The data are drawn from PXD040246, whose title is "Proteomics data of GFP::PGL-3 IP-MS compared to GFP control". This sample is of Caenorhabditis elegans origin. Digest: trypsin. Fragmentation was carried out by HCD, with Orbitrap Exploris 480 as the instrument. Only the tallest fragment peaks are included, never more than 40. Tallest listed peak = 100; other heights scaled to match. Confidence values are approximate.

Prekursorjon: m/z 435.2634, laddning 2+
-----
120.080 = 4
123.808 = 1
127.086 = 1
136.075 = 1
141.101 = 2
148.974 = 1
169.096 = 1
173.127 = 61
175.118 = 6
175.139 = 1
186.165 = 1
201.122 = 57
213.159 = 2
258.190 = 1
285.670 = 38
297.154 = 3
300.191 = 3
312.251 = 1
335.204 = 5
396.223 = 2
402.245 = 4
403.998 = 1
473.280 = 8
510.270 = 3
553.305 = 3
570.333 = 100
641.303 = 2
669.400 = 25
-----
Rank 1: SIVPAQVR (almost certain, 99%)
Modifications: none
Formula: C38H68N12O11
Cleavages seen: 5 of 7
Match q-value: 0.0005
Protein's organism: Caenorhabditis elegans
Precursor neutral mass: 868.512 Da
Identified fragments: 141.101 (PA-CO internal); 169.096 (PA internal); 173.127 (a2); 175.118 (y1); 201.122 (b2); 213.159 (IV internal); 285.670 (y5²⁺); 297.154 (PAQ internal); 300.191 (b3); 335.204 (y6²⁺); 396.223 (VPAQ internal); 402.245 (y3); 473.280 (y4); 553.305 (y5-NH3); 570.333 (y5); 669.400 (y6)